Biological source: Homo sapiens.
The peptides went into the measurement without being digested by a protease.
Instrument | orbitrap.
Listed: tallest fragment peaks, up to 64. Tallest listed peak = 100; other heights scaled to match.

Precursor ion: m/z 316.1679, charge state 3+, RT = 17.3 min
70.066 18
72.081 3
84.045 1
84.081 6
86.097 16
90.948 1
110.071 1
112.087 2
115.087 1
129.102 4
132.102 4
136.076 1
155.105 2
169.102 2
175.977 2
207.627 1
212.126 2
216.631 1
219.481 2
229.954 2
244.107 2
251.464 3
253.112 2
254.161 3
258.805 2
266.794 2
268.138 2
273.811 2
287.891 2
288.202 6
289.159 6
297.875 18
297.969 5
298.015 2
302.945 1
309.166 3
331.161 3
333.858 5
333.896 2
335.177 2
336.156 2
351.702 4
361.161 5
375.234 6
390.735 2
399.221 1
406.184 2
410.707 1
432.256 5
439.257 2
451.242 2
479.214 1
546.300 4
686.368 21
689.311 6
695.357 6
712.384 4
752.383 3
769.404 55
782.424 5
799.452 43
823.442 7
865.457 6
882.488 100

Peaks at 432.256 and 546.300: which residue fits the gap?
The gap is 114.044, which matches asparagine (N), residue mass 114.043.

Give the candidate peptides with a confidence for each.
{"M(+15.99)PRNGSRL": 0.99}

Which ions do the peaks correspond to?
imm P	70.066
imm L/I	86.097
imm R-NH3	112.087
y1	132.102
y4-H2O^2+	207.627
y4^2+	216.631
y2	288.202
y6^2+	351.702
y3	375.234
y4	432.256
b4-CH4SO	451.242
y5	546.300
y7-NH3	782.424
y7	799.452